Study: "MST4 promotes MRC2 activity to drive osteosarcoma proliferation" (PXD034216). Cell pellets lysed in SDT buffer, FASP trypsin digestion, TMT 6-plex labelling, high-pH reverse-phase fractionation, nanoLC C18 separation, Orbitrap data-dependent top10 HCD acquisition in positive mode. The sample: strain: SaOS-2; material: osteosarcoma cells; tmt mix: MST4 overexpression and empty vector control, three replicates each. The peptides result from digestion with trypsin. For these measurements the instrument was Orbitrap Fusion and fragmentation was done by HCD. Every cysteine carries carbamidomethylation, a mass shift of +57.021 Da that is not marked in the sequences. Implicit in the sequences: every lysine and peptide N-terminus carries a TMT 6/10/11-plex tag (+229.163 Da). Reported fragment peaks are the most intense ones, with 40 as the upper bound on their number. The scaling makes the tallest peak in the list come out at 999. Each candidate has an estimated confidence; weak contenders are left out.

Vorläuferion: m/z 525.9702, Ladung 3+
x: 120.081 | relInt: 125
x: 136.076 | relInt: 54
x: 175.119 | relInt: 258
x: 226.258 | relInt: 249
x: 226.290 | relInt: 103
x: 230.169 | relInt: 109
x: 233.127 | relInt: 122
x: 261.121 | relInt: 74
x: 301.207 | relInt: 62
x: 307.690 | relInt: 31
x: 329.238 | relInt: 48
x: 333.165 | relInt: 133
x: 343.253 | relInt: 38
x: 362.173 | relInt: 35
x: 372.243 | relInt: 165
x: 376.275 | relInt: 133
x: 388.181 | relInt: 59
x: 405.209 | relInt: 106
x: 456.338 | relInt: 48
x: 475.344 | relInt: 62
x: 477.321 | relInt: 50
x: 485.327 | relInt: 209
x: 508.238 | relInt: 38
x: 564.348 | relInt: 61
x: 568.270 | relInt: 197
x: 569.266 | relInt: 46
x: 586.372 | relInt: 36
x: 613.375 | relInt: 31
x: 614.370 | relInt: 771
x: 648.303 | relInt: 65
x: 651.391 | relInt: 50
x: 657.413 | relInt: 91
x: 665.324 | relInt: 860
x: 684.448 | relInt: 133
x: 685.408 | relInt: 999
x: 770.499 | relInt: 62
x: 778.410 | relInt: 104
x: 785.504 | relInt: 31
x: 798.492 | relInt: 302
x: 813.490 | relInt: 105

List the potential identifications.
{"AALEALLPYTER": "99%"}

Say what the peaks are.
136.076 → Imm-Y
175.119 → y1
230.169 → whole tag
233.127 → int PY-CO
261.121 → int PY
301.207 → b1
333.165 → y5(2+)
362.173 → int PYT
372.243 → b2
388.181 → y3-NH3
405.209 → y3
485.327 → b3
568.270 → y4
586.372 → a4
614.370 → b4
648.303 → y5-NH3
657.413 → a5
665.324 → y5
685.408 → b5
770.499 → a6
778.410 → y6
798.492 → b6